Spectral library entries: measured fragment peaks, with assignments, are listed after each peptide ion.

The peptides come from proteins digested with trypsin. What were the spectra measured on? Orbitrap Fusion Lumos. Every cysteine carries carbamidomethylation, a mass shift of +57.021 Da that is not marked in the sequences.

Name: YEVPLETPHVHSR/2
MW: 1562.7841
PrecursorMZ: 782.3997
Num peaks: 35
136.0754 7 immonium Y
156.0759 1
175.1181 2 y_1
183.1488 9 internal PL-CO
211.1438 7 internal PL
262.1508 4 y_2
265.1177 19 a_2
293.1126 44 b_2
340.1860 9 internal PLE
392.1794 2 b_3
399.2092 8 y_3
417.2208 1 y_7 2+
423.2221 1
441.2343 5 internal PLET
463.7332 1
481.7439 2 y_8 2+
498.2797 4 y_4
524.2834 1
525.2853 2
635.3382 3 y_5
675.3480 1 internal PLETPH
715.3599 2 y_6-NH3
732.3885 35 y_6
746.4150 1
774.4064 1
789.4120 2
833.4351 18 y_7
944.4626 3
944.4744 2 y_8-H2O
962.4787 18 y_8
1075.5627 16 y_9
1154.6030 9 y_10-H2O
1155.5861 4 y_10-NH3
1172.6133 100 y_10
1271.6823 7 y_11
Match confidence: 0.99

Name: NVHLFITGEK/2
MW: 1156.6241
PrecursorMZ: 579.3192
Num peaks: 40
110.0711 28 immonium H
129.1020 9 y_1-H2O
130.0861 8 y_1-NH3
141.1018 3
147.1125 14 y_1
169.0965 4
186.1233 32 a_2
214.1182 3 b_2
223.1549 11 internal HL-CO
237.1342 4 internal VH
251.1497 17 internal HL
258.1447 3 y_2-H2O
261.1591 3 internal LF
276.1535 3 y_2
316.1399 3
333.1703 21
334.1511 3 b_3-NH3
351.1764 23 b_3
380.2068 3
398.2168 5 internal HLF
416.2124 3 y_4-H2O
434.2240 19 y_4
464.2599 11 b_4
511.3020 5 internal HLFI
547.3058 11 y_5
562.2949 3
611.3326 10 b_5
684.4030 5
694.3755 42 y_6
724.4138 3 b_6
798.4153 7
807.4591 47 y_7
817.4394 4
906.4592 6
944.5176 100 y_8
954.5018 5
1043.5872 5 y_9
1053.5710 15
1105.5658 4
1140.6008 7
Match confidence: 0.99

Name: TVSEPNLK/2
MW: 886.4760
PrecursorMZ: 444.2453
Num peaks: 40
110.0711 8
120.0806 5
129.1022 17 y_1-H2O
130.0862 15 y_1-NH3
136.0758 5
147.1126 19 y_1
155.0814 10
157.1335 6
172.1077 5
173.1282 100 a_2
185.1284 5
201.1228 15 b_2
212.1027 15 internal PN
221.1030 23
226.1180 7
249.0976 45
256.1652 5
260.1960 9 y_2
262.1392 27
277.1545 5
302.1492 17
306.6758 6
325.1867 9 internal PNL
345.1920 12
361.2079 5
362.1789 32
373.1873 16
416.2289 11
454.2652 8 y_4-NH3
471.2917 74 y_4
474.2414 7
515.2926 9
524.2704 5
525.2744 8
526.2503 8
612.3451 5
638.3559 9
687.3646 30 y_6
703.3065 11
774.3461 11
Match confidence: 0.95

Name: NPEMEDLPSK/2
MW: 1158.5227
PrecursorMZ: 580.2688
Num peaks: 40
129.1021 10 y_1-H2O
147.1125 13 y_1
167.0806 6 internal PS-H2O
184.1078 9 a_2
185.0917 9 internal PS
195.0760 22 b_2-NH3
199.1071 13 internal PE-CO
212.1026 16 b_2
213.0863 5
227.1013 14 internal PE
234.1443 14 y_2
256.0919 12
306.1078 6
307.0909 15
313.1858 10 y_3-H2O
320.1231 39
324.1176 15 b_3-NH3
331.1968 100 y_3
341.1440 12 b_3
376.1185 5 internal MED
444.2803 34 y_4
487.1509 5
559.3083 29 y_5
602.2113 10 internal PEMED
615.3083 9
670.3390 12 y_6-H2O
682.2012 8
686.3438 12
688.3499 32 y_6
799.4280 6
819.3897 54 y_7
930.4193 21 y_8-H2O
948.4311 32 y_8
958.4183 20
1027.4745 9 y_9-H2O
1045.4845 47 y_9
1055.4689 7
1125.4736 36
1141.5211 6
1158.6655 21
Match confidence: 0.99